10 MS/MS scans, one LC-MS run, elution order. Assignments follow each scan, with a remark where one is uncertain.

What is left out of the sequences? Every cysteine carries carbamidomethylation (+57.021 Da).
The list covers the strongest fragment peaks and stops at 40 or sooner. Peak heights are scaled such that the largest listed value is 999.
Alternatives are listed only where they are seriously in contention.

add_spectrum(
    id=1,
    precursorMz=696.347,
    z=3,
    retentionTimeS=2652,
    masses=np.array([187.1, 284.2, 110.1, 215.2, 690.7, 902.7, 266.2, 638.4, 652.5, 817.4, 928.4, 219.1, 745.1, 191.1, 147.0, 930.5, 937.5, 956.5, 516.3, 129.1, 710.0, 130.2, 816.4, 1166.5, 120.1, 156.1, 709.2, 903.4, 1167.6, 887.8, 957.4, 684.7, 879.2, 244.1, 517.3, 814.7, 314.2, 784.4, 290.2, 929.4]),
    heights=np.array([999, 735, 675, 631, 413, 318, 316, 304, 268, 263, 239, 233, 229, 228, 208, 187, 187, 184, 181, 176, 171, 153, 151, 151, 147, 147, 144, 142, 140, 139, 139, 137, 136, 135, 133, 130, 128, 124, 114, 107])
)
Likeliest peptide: DVVEDNRQPLHNALSN[Deamidated]HK
Probability: 0.85
Other candidates: DVVEDNRQPLHN[Deamidated]ALSNHK - 0.10
The site of the modification is ambiguous.
Fragment assignments for the leading candidate:
- 110.1: imm. H
- 129.1: y1-H2O+
- 147.0: y1+
- 187.1: a2+
- 215.2: b2+
- 266.2: y2-H2O+
- 284.2: y2+
- 314.2: b3+
- 690.7: p-H2O+++
- 745.1: b13++
- 784.4: y7+
- 887.8: y15++
- 902.7: b16++
- 903.4: y8-H2O+
- 937.5: y16++
- 956.5: b8+
- 957.4: b8+ isotope
- 1166.5: b10+
- 1167.6: b10+ isotope

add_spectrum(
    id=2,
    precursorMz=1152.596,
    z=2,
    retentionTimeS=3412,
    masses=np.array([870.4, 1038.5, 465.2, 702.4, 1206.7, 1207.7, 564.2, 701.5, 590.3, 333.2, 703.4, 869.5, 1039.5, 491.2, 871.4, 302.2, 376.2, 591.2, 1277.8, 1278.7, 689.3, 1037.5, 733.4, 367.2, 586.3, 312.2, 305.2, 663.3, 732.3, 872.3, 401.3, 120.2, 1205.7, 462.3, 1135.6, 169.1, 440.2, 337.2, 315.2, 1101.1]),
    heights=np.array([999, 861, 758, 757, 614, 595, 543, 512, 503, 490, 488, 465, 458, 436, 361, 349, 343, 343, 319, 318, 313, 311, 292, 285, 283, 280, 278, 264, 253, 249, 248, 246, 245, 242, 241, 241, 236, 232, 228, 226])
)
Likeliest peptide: FGQQ[Deamidated]EAAPVVAPAPAPAPEVQTK
Probability: 0.60
Other candidates: FGQQEAAPVVAPAPAPAPEVQ[Deamidated]TK - 0.05; something unlisted - 0.35
The site of the modification is ambiguous.
Fragment assignments for the leading candidate:
- 305.2: a3+
- 315.2: b3-H2O+
- 333.2: b3+
- 376.2: y3+
- 462.3: b4+
- 586.3: y5-H2O+
- 701.5: y6+
- 733.4: b7+
- 869.5: y8+
- 1037.5: y10+
- 1205.7: y12+

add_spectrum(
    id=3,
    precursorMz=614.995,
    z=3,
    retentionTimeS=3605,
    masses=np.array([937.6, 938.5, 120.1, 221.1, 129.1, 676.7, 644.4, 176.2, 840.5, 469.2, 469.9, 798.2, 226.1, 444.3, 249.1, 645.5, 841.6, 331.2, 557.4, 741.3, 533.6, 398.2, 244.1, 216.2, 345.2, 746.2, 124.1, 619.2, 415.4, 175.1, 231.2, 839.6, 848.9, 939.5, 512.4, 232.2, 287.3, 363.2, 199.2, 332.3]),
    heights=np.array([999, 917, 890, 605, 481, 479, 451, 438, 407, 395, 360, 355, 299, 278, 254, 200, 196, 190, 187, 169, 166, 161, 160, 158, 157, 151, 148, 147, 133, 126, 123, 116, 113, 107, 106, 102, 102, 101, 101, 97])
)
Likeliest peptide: FTNEN[Deamidated]GNKPPVSLIVGR
Probability: 0.55
Other candidates: FTNENGN[Deamidated]KPPVSLIVGR - 0.30
The site of the modification is ambiguous.
Fragment assignments for the leading candidate:
- 120.1: imm. F
- 175.1: y1+
- 221.1: a2+
- 249.1: b2+
- 331.2: y3+
- 345.2: b3-H2O+
- 363.2: b3+
- 444.3: y4+
- 469.2: y9++
- 533.6: y10++
- 557.4: y5+
- 619.2: y12++
- 644.4: y6+
- 645.5: y6+ isotope
- 676.7: y13++
- 741.3: y14++
- 798.2: y15++
- 839.6: y16-H2O++
- 840.5: y8+
- 841.6: y8+ isotope
- 848.9: y16++
- 937.6: y9+

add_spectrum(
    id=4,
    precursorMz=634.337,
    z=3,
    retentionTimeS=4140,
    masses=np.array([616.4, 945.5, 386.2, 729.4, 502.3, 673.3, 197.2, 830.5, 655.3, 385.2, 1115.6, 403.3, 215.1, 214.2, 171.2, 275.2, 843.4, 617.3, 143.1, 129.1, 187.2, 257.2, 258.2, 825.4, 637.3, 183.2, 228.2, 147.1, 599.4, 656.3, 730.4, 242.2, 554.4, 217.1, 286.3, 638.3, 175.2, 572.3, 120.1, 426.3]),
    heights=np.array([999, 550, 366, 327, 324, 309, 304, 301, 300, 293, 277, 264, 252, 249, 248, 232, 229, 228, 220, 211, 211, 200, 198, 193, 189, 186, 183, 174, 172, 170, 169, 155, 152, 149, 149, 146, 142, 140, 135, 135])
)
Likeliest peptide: QINSQ[Deamidated]TLGLDTLNVQQK
Probability: 0.50
Other candidates: QIN[Deamidated]SQTLGLDTLNVQQK - 0.35; Q[Deamidated]INSQTLGLDTLNVQQK - 0.10
The site of the modification is ambiguous.
Fragment assignments for the leading candidate:
- 129.1: y1-H2O+
- 147.1: y1+
- 214.2: a2+
- 242.2: b2+
- 257.2: y2-H2O+
- 275.2: y2+
- 385.2: y3-H2O+
- 386.2: y3-NH3+
- 403.3: y3+
- 426.3: b4-NH3+
- 502.3: y4+
- 572.3: b5+
- 599.4: y5-NH3+
- 616.4: y5+
- 617.3: y5+ isotope
- 655.3: b6-H2O+
- 673.3: b6+
- 729.4: y6+
- 730.4: y6+ isotope
- 825.4: b8-H2O+
- 830.5: y7+
- 843.4: b8+
- 945.5: y8+
- 1115.6: y10+

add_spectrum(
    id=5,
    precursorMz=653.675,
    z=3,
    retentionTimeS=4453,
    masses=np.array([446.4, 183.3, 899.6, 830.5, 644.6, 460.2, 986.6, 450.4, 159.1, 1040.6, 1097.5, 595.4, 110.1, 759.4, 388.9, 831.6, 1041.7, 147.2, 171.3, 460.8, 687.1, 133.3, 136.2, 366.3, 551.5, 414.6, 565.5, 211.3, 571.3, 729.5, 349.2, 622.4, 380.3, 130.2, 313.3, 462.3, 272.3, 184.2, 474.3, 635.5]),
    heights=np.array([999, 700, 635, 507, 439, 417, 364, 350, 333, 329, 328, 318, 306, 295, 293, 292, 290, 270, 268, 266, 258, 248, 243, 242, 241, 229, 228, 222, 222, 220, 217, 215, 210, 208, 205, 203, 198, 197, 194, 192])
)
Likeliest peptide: [Delta:H(2)C(2)]-NAHICHCPITGLIWIK
Probability: 0.85
Other candidates: something unlisted - 0.15
Fragment assignments:
- 110.1: imm. H
- 130.2: y1-NH3+
- 147.2: y1+
- 159.1: imm. W
- 349.2: b3+
- 380.3: b6++
- 446.4: y3+
- 460.2: b7++
- 462.3: b4+
- 565.5: b9++
- 622.4: b5+
- 635.5: b11-H2O++
- 644.6: b11++
- 729.5: y6+
- 759.4: b6+
- 830.5: y7+
- 831.6: y7+ isotope
- 1040.6: y9+

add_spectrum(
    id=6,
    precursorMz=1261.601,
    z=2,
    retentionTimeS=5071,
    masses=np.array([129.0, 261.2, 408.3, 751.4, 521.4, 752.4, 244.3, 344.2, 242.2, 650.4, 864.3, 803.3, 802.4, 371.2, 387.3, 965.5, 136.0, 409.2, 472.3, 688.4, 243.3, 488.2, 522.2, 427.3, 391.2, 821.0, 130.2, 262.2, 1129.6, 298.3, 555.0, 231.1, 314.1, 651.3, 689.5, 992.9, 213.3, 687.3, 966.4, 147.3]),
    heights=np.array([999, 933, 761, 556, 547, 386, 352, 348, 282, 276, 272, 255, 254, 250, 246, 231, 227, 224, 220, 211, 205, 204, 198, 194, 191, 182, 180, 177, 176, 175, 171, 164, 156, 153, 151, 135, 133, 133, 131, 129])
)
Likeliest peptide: LKETTNN[Deamidated]GQEDYYTITELFNK
Probability: 0.80
Other candidates: LKETTN[Deamidated]NGQEDYYTITELFNK - 0.15
The site of the modification is ambiguous.
Fragment assignments for the leading candidate:
- 129.0: y1-H2O+
- 136.0: imm. Y
- 147.3: y1+
- 242.2: b2+
- 261.2: y2+
- 371.2: b3+
- 391.2: y3-NH3+
- 408.3: y3+
- 409.2: y3+ isotope
- 472.3: b4+
- 521.4: y4+
- 522.2: y4+ isotope
- 650.4: y5+
- 651.3: y5+ isotope
- 687.3: b6+
- 751.4: y6+
- 802.4: b7+
- 965.5: y8+
- 966.4: y8+ isotope

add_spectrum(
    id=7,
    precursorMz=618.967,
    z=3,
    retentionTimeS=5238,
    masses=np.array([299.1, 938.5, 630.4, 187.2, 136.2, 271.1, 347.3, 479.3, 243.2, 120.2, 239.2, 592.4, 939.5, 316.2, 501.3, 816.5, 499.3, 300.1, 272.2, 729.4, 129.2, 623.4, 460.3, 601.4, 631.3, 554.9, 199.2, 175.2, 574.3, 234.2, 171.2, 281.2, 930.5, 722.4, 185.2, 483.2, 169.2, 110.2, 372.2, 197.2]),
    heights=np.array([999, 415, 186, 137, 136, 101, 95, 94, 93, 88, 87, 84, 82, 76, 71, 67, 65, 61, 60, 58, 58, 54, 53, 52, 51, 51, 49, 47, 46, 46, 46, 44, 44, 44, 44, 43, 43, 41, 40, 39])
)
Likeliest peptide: [Delta:H(2)C(2)]-LMTEFNYNSVMQVPR
Probability: 0.85
Other candidates: something unlisted - 0.15
Fragment assignments:
- 120.2: imm. F
- 136.2: imm. Y
- 175.2: y1+
- 243.2: a2+
- 271.1: b2+
- 372.2: b3+
- 483.2: b4-H2O+
- 499.3: y4+
- 501.3: b4+
- 554.9: b9-H2O++
- 630.4: y5+
- 631.3: y5+ isotope
- 729.4: y6+
- 816.5: y7+
- 930.5: y8+

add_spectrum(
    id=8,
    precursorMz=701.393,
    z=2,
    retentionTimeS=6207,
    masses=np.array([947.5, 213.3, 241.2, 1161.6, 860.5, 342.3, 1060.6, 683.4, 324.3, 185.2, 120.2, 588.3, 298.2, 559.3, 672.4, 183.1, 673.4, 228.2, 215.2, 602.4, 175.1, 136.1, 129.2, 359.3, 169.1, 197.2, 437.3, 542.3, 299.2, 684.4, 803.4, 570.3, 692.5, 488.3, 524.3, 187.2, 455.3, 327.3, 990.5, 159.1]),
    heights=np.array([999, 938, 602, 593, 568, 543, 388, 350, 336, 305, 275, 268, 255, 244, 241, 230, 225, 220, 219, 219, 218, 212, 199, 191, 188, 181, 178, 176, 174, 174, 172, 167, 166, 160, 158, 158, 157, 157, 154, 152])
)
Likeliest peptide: [Delta:H(2)C(2)]-TLTLSGMLAEAIR
Probability: 0.80
Other candidates: something unlisted - 0.20
Fragment assignments:
- 175.1: y1+
- 213.3: a2+
- 241.2: b2+
- 324.3: b3-H2O+
- 342.3: b3+
- 359.3: y3+
- 437.3: b4-H2O+
- 455.3: b4+
- 488.3: y4+
- 524.3: b5-H2O+
- 542.3: b5+
- 559.3: y5+
- 672.4: y6+
- 692.5: p-H2O++
- 803.4: y7+
- 860.5: y8+
- 947.5: y9+
- 1060.6: y10+
- 1161.6: y11+

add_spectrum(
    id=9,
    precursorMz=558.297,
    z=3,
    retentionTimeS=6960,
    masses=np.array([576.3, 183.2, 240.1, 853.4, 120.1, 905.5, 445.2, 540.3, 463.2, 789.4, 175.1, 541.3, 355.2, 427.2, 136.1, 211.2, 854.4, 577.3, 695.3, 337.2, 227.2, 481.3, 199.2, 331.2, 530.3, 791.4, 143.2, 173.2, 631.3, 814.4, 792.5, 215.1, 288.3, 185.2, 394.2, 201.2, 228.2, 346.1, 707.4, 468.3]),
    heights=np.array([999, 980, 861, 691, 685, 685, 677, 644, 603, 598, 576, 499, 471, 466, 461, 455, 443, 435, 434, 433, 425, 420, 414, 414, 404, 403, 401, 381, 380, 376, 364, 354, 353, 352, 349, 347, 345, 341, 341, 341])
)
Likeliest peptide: [Delta:H(2)C(2)]-VNPGSIILSAEMM[Oxidation]LR
Probability: 0.45
Other candidates: [Delta:H(2)C(2)]-VNPGSIILSAEM[Oxidation]MLR - 0.45
The site of the modification is ambiguous.
Fragment assignments for the leading candidate:
- 175.1: y1+
- 240.1: b2+
- 288.3: y2+
- 337.2: b3+
- 394.2: b4+
- 427.2: y7++
- 463.2: b5-H2O+
- 481.3: b5+
- 540.3: y9++
- 576.3: b6-H2O+
- 577.3: b6-H2O+ isotope
- 695.3: y5+
- 707.4: b7+
- 853.4: y7+
- 854.4: y7+ isotope

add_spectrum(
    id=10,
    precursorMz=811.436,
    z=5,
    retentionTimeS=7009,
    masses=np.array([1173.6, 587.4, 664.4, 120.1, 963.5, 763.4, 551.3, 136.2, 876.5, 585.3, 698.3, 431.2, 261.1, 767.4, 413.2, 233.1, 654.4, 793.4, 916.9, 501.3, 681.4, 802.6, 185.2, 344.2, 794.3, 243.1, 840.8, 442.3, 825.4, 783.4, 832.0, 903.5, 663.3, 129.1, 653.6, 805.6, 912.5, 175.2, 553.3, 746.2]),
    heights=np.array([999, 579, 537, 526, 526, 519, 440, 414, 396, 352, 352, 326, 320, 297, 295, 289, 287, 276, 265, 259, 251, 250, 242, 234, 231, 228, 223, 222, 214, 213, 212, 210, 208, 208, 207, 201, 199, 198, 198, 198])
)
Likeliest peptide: unassigned

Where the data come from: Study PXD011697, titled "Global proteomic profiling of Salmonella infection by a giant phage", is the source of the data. The analysed material came from Salmonella phage SPN3US. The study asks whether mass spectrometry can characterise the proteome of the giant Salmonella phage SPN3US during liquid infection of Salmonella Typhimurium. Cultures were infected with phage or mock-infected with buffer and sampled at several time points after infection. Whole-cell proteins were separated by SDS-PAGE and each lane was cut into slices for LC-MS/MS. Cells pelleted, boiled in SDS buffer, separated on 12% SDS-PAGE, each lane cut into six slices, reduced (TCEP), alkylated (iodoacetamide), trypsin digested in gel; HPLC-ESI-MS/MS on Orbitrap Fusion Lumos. Sample details: material: cells; medium: M9CA medium with glucose. The sample was digested using trypsin. Acquisition was done on Orbitrap Fusion Lumos. Expect fragment mass errors of up to 0.5 m/z.